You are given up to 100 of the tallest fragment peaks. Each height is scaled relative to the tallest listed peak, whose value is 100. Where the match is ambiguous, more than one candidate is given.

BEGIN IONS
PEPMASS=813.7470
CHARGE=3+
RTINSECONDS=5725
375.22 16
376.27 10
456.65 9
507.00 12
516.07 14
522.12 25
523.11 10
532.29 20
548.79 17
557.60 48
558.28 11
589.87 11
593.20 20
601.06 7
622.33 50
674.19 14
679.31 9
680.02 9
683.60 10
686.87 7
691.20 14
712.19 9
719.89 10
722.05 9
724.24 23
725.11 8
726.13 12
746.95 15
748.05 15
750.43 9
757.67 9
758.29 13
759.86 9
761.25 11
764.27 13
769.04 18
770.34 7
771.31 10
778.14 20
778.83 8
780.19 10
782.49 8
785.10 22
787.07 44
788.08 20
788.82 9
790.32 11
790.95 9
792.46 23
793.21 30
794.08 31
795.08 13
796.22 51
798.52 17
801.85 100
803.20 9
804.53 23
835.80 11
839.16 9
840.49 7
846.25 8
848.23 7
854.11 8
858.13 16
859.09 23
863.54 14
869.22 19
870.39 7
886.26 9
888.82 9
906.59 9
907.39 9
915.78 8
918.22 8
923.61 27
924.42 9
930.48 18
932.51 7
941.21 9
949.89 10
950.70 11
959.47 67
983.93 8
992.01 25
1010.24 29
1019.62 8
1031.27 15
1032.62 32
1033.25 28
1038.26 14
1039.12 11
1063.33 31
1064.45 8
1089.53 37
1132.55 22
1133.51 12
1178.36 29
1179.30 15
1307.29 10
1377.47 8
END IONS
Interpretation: [+229.1629]-LQDTATATTEDPELMAFLSR
Est. probability: 99%
Elemental formula: C102[13C]4H172N25[15N]O37S | Monoisotopic mass: 2438.2202 Da | Backbone bonds with an ion: 13 of 19 | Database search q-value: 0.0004 | Protein: GDP-fucose protein O-fucosyltransferase 4 (Fut11, Q8BHC9) | Residues: 250-269 | Organism: Mus musculus | Precursor neutral mass: 2438.219 Da | Stretches of unproven order: L1-A5, P12-E13, S19-R20
Fragment ions:
- y3, 375.22
- y4, 522.12
- y4 isotope, 523.11
- y9 2+, 532.29
- y10 2+, 589.87
- y5, 593.20
- b10-H2O 2+, 622.33
- y6, 724.24
- y6 isotope, 725.11
- b5, 758.29
- y14 2+, 790.95
- b13 2+, 801.85
- b7, 930.48
- b16 2+, 959.47
- b8, 1031.27
- b17 2+, 1032.62
- y9, 1063.33
- y9 isotope, 1064.45
- b18 2+, 1089.53
- b9, 1132.55
- b9 isotope, 1133.51
- y10, 1178.36
- y10 isotope, 1179.30

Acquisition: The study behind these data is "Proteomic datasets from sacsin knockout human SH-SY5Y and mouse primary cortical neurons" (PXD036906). Species of origin: Mus musculus. enzyme=trypsin. Fragmentation used: CID. Fragment tolerance: 0.5 m/z.